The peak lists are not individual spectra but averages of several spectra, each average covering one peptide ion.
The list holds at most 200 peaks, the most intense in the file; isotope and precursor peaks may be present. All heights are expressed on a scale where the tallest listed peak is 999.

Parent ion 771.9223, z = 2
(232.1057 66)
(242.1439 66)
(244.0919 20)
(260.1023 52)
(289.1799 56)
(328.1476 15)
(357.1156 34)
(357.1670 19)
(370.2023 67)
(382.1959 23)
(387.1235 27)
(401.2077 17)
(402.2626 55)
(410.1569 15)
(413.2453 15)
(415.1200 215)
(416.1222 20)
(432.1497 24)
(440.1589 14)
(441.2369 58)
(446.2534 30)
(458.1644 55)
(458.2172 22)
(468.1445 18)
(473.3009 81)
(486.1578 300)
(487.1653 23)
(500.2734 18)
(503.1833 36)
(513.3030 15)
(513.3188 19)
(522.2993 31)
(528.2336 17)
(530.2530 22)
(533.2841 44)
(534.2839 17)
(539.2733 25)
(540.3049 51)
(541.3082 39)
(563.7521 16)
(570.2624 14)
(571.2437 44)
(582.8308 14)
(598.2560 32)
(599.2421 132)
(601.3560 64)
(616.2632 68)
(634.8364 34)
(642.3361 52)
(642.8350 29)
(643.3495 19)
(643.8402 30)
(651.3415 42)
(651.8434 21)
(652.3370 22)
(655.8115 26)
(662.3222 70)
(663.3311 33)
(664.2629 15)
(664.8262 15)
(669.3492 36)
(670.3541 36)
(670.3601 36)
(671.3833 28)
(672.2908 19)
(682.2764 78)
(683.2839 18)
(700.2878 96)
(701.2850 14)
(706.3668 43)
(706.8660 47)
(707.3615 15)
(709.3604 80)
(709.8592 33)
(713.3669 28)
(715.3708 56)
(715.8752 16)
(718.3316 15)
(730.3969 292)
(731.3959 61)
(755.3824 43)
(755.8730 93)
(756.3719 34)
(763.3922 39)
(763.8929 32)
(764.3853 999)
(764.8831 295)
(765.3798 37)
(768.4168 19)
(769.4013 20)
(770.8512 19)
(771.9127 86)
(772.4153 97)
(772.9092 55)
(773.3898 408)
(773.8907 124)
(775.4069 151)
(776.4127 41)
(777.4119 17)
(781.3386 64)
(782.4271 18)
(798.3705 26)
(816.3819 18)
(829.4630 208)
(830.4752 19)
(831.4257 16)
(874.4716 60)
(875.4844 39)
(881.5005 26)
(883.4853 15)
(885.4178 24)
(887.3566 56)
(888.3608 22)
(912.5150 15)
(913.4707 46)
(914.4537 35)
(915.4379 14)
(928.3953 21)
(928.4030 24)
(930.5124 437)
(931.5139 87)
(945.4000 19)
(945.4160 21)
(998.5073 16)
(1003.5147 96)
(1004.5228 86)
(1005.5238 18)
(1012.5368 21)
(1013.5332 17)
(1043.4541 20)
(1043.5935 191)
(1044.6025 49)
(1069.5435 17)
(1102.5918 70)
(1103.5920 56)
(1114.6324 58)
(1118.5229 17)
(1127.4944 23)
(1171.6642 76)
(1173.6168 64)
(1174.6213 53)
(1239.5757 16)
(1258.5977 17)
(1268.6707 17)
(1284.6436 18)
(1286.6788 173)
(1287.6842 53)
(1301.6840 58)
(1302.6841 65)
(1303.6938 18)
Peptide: IQQAVEVLESGLEK - 99%
Chemical formula: C67H115N17O24 | Monoisotopic mass: 1541.8301 Da | Matched intensity: 24% | Cleavages seen: 10 of 13
Fragment annotation: 242.1439 is b2+, 370.2023 is b3+, 413.2453 is a4+, 441.2369 is b4+, 446.2534 is y4+, 522.2993 is b5-H2O+, 533.2841 is y5+, 534.2839 is y5+ isotope, 540.3049 is b5+, 642.3361 is y12-H2O++, 642.8350 is y12-H2O++ isotope, 651.3415 is y12++, 651.8434 is y12++ isotope, 652.3370 is y12++ 2nd isotope, 662.3222 is y6+, 663.3311 is y6+ isotope, 669.3492 is b6+, 706.3668 is y13-H2O++, 706.8660 is y13-NH3++, 707.3615 is y13-NH3++ isotope, 715.3708 is y13++, 715.8752 is y13++ isotope, 763.3922 is parent-NH3++, 763.8929 is parent-NH3++ isotope, 768.4168 is b7+, 771.9127 is parent++, 772.4153 is parent++ isotope, 772.9092 is parent++ 2nd isotope, 775.4069 is y7+, 776.4127 is y7+ isotope, 777.4119 is y7+ 2nd isotope, 874.4716 is y8+, 875.4844 is y8+ isotope, 881.5005 is b8+, 1003.5147 is y9+, 1004.5228 is y9+ isotope, 1005.5238 is y9+ 2nd isotope, 1102.5918 is y10+, 1103.5920 is y10+ isotope, 1173.6168 is y11+, 1174.6213 is y11+ isotope, 1284.6436 is y12-NH3+, 1301.6840 is y12+, 1302.6841 is y12+ isotope, 1303.6938 is y12+ 2nd isotope

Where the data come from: Organism: Zea mays. For these spectra the fragmentation method was CID.